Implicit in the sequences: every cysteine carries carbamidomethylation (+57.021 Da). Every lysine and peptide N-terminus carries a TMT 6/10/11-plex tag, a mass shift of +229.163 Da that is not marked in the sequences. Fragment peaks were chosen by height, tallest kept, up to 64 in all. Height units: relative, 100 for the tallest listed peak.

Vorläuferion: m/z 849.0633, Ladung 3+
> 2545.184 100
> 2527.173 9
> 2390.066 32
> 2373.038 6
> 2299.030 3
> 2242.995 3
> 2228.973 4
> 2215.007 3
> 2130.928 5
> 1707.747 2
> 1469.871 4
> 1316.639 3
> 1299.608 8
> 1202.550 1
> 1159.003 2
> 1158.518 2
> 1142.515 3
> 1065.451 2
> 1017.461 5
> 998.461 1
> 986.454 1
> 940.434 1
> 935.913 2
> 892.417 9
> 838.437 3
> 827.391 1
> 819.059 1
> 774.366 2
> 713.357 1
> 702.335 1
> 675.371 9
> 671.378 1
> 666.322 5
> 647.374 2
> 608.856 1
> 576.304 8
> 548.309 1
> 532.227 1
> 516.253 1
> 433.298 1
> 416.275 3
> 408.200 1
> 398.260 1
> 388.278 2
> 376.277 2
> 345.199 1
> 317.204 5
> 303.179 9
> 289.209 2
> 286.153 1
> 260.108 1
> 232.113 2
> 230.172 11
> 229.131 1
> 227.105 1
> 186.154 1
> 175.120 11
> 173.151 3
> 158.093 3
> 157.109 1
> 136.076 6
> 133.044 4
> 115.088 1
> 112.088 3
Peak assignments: y1 +R (175.120), y3 +GA (303.179), y6 +YAE (666.322), y8 +PE (892.417), y12 (1316.639), y13^2 +S (702.335), y15^2 +GS (774.366), y16 +C (1707.747), y17^2 +Y (935.913), y19^2 +CV (1065.451), y20 +V (2228.973), b1 +S (317.204), b2 +V (416.275), b3 +C (576.304), b4 +V (675.371), b5 +Y (838.437), b6 +C (998.461), b8 +GS (1142.515), b13^2 (827.391), b15^2 +PE (940.434), b18 +YAE (2242.995), y1-H2O (157.109), y1-NH3 (158.093), y2-NH3 (229.131), y3-NH3 (286.153), y9-NH3^2 (516.253), y11-NH3 (1202.550), y12-NH3 (1299.608), b2-H2O (398.260), a1 (289.209), a2 (388.278), a3 (548.309), a4 (647.374), a18 (2215.007), precursor (2545.184), imm. R-NH3 (112.088), imm. C(cam) (133.044), imm. Y (136.076), tag ion (230.172)
Possible identities:
1. SVCVYCGSSPGNRPEYAEGAR: very high, 99%
Elemental formula: C103[13C]4H166N31[15N]O36S2; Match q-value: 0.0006; Order taken from the database: G7-S8, P10-R13, P14-E15, Y16-E18, G19-A20

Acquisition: Sample origin: Cupriavidus necator H16. Experimental condition: strain: H16; material: cells. Proteins were subjected to digestion with trypsin. Acquisition instrument: Q Exactive. Processing: isotope clusters collapsed and converted to charge 1; other peaks left as measured.